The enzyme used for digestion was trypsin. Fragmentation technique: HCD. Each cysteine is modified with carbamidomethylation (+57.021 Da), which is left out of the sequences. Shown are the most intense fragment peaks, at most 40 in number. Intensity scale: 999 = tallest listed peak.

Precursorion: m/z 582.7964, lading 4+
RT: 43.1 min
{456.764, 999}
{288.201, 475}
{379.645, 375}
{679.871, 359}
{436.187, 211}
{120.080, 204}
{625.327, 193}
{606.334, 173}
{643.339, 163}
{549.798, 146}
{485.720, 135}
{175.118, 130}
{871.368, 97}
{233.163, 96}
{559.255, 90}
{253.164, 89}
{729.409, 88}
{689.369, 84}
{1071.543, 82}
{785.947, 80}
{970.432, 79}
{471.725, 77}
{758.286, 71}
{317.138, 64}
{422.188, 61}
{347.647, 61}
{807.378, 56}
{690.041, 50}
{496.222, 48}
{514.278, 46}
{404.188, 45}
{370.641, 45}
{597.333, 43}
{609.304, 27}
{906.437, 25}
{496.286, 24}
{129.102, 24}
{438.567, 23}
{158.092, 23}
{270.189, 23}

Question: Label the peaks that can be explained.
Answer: y1 (175.118); y2 (288.201); y5 (643.339); y7^2+ (456.764); y8^2+ (514.278); y9^2+ (549.798); y10^2+ (606.334); y11^2+ (679.871); y12^2+ (729.409); y13^2+ (785.947); y17^3+ (689.369); b6 (758.286); b6^2+ (379.645); b7 (871.368); b7^2+ (436.187); b8 (970.432); b8^2+ (485.720); b9^2+ (559.255); y1-NH3 (158.092); y2-H2O (270.189); y5-H2O (625.327); y10-H2O^2+ (597.333); b6-H2O^2+ (370.641); b8-CH4SO (906.437); int(DHRS) (496.222); int(LRPE) (496.286); imm(F) (120.080)

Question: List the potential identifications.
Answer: M[Oxidation]DHRSDLVFLADLRPEEIR
Confidence in the match: firm

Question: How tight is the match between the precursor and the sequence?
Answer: theoretical_mz=582.7996; error=-5.5 ppm.

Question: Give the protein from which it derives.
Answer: Carbohydrate sulfotransferase 14 (CHST14, Q8NCH0), residues 182 to 200.

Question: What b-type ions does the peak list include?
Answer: b6, b7, b8 and b9.